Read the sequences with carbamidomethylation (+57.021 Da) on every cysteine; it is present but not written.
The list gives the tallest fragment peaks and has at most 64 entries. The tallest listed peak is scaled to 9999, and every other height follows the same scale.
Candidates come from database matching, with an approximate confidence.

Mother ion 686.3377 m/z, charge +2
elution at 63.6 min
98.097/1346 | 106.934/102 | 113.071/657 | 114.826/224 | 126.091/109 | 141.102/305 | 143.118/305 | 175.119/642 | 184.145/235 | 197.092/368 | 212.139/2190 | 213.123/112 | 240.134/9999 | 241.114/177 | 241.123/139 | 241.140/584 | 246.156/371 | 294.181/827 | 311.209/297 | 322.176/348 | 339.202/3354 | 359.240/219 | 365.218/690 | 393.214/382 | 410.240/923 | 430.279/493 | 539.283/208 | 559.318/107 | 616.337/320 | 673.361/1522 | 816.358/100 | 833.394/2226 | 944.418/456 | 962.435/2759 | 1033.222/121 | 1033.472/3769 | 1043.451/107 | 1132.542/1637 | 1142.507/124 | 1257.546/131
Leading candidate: (+26)-VNVAECGGEALAR
Probability: 80%
Precursor neutral mass: 1370.661 Da
Fragment matches: a1 at 98.097; b1 at 126.091; y1 at 175.119; a2 at 212.139; b2 at 240.134; y2 at 246.156; a3 at 311.209; b3-NH3 at 322.176; b3 at 339.202; y3 at 359.240; b4-NH3 at 393.214; b4 at 410.240; y4 at 430.279; b5 at 539.283; y5 at 559.318; y6 at 616.337; y7 at 673.361; y8 at 833.394; y9-H2O at 944.418; y9 at 962.435; y10 at 1033.472; y11 at 1132.542

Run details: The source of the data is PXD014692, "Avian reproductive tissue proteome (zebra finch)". Sample from Taeniopygia guttata. Experimental condition: run type: fraction series; extract: RIPA buffer protein extract, SDS-PAGE in-gel tryptic digest. Peptides were generated by digestion with trypsin. Run on Q Exactive, fragmented with HCD.